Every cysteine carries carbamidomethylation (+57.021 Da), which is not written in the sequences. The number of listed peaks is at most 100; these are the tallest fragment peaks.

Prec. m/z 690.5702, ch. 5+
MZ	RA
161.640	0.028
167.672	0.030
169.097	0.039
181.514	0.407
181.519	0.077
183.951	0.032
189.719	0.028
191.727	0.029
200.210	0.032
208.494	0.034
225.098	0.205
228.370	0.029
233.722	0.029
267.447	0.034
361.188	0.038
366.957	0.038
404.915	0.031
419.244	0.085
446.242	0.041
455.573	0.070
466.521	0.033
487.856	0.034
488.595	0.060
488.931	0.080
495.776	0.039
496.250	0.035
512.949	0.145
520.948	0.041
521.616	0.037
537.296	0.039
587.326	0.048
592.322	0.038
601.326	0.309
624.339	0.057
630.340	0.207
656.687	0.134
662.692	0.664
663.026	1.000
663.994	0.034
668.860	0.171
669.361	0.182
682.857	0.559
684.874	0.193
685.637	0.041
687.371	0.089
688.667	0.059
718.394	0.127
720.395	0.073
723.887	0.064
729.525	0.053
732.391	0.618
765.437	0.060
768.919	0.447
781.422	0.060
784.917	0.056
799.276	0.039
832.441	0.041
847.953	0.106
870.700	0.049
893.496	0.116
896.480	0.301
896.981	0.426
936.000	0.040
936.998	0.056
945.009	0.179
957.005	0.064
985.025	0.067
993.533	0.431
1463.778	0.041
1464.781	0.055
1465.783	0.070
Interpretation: SHSLALRQPPNYVPPPSAPAPLRGGGLSPDLMR (good)
Cleavages seen: 15 of 32
Protein match: Ion transport domain-containing protein (CHLRE_10g444850v5, A0A2K3DAR0)
Stretches of unproven order: S1-H2, S3-A5, L6-R7, P10-N11, S17-A18, P21-D30, L31-R33
What each peak is: int. AP at 169.097; b2 at 225.098; y3 at 419.244; b12^3 at 455.573; b13^3 at 488.595; b13^3 isotope at 488.931; b9^2 at 495.776; b5 at 496.250; y15^3 at 512.949; b14^3 at 520.948; b11-H2O^2 at 592.322; b11^2 at 601.326; y19^3 at 630.340; y20^3 at 662.692; y20^3 isotope at 663.026; b12^2 at 682.857; y13^2 at 684.874; y14^2 at 720.395; b13^2 at 732.391; b7 at 765.437; y15^2 at 768.919; y17^2 at 847.953; b8 at 893.496; y18^2 at 896.480; y18^2 isotope at 896.981; y19-H2O^2 at 936.000; y19^2 at 945.009; b18^2 at 957.005; y20-NH3^2 at 985.025; y20^2 at 993.533; b13 at 1463.778; b13 isotope at 1464.781; b13 2nd isotope at 1465.783

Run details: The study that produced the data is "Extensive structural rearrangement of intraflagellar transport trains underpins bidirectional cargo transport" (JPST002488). Sample from Chlamydomonas reinhardtii. Recorded for this sample: strain: CC-4422 (dhc1b-3, mt+); genotype: dhc1b-3 temperature-sensitive dynein-2 heavy chain mutant; material: cilia; treatment: 34 °C for 10 hours, in situ DSSO cross-linking; medium: Tris-acetate-phosphate (TAP); extract: DSSO cross-linked peptides, size exclusion chromatography fraction; fraction: SEC B2. Digested with trypsin. Note that the instrument was Orbitrap Eclipse.